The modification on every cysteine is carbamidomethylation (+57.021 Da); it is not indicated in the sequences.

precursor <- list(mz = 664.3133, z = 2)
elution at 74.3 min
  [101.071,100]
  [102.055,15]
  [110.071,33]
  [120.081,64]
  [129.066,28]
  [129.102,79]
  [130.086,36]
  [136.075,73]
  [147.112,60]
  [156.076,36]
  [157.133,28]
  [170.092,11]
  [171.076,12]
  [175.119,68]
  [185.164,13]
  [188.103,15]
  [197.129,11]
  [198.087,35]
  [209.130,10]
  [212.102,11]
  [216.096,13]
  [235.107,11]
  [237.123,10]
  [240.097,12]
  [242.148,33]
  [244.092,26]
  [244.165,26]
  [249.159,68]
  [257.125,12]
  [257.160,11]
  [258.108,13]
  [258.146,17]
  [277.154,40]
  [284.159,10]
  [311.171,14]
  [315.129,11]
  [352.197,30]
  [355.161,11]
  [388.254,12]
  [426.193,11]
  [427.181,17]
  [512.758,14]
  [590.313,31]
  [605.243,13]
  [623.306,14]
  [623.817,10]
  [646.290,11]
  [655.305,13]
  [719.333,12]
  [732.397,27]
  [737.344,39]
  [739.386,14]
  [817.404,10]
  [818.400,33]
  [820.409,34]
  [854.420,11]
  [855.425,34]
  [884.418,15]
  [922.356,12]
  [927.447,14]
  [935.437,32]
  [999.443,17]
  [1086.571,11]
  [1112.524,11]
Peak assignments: 147.11 (y1 +K), 388.25 (y3 +LQ), 590.31 (y5 +SD), 737.34 (y6 +M(ox)), 884.42 (y7 +F), 999.44 (y8 +D), 1112.52 (y9 +I), 216.10 (b2 +QS), 129.10 (y1-H2O), 130.09 (y1-NH3), 257.16 (y2-H2O), 258.15 (y2-NH3), 719.33 (y6-H2O), 935.44 (y8-CH4SO), 198.09 (b2-H2O), 311.17 (b3-H2O), 426.19 (b4-H2O), 427.18 (b4-NH3), 922.36 (b8-H2O), 101.07 (a1), 188.10 (a2), 655.31 (precursor-H2O^2), 120.08 (F immonium)
Interpretation: QSIDFM(ox)SDLQK (prob. 99%)
Modifications: oxidation on M6 | Error: -0.4 ppm | Intensity explained: 42% | Source protein: Bromodomain-containing protein 7 (Brd7, O88665) | Protein's organism: Mus musculus | Neutral mass: 1326.612 Da | Residues whose order the peaks leave open: Q1-S2, S7-D8, L9-Q10

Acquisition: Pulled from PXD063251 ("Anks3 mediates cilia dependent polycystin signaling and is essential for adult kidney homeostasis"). The biological source of the sample is Mus musculus. The study asks how Anks3 mediates cilia-dependent polycystin signaling in the kidney. Anks3 was immunoprecipitated from primary kidney cell cultures of an inducible Pkd1 conditional mouse line, with (Pkd1 knockout) or without (wild type) in vitro doxycycline induction, three mice each. The Anks3 interactors and phosphorylation changes were compared by label-free proteomics. Recorded for this sample: strain: Pkd1 flox/flox; Pax8rtTA; TetOCre; material: primary kidney cell culture; extract: anti-Anks3 immunoprecipitate, 75 kDa gel band. Proteins were cut into peptides with trypsin. Acquired on Q Exactive Plus.